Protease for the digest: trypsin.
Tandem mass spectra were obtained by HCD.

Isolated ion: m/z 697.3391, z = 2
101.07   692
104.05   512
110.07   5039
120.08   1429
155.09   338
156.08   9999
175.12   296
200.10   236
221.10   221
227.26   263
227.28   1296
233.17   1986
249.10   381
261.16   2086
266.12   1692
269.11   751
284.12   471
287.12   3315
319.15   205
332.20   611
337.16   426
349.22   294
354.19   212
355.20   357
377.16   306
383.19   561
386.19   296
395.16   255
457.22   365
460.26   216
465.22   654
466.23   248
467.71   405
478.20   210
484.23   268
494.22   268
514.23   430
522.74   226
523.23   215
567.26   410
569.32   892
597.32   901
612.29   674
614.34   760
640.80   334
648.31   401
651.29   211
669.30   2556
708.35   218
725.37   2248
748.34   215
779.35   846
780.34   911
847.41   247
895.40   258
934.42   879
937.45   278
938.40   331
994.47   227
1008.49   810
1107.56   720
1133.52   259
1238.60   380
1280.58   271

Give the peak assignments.
156.08 = y1 +H; 287.12 = y2 +M; 386.19 = y3 +V; 457.22 = y4 +A; 669.30 = y6 +PD; 934.42 = y8 +HQ; 467.71 = y8++; 1133.52 = y10 +AQ; 567.26 = y10++; 1280.58 = y11 +F; 640.80 = y11++; 261.16 = b2 +IF; 332.20 = b3 +A; 460.26 = b4 +Q; 597.32 = b5 +H; 725.37 = b6 +Q; 937.45 = b8 +PD; 1008.49 = b9 +A; 1107.56 = b10 +V; 1238.60 = b11 +M; 269.11 = y2-H2O; 651.29 = y6-H2O; 779.35 = y7-H2O; 780.34 = y7-NH3; 522.74 = y9-H2O++; 523.23 = y9-NH3++; 708.35 = b6-NH3; 354.19 = b6-H2O++; 233.17 = a2; 569.32 = a5; 200.10 = int. AQ; 266.12 = int. QH; 284.12 = int. PDA; 337.16 = int. AQH; 383.19 = int. PDAV; 465.22 = int. AQHQ; 478.20 = int. HQPD; 484.23 = int. FAQH; 514.23 = int. PDAVM; 101.07 = immonium Q; 104.05 = immonium M; 110.07 = immonium H; 120.08 = immonium F

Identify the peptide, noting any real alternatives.
IFAQHQPDAVMH (almost certain)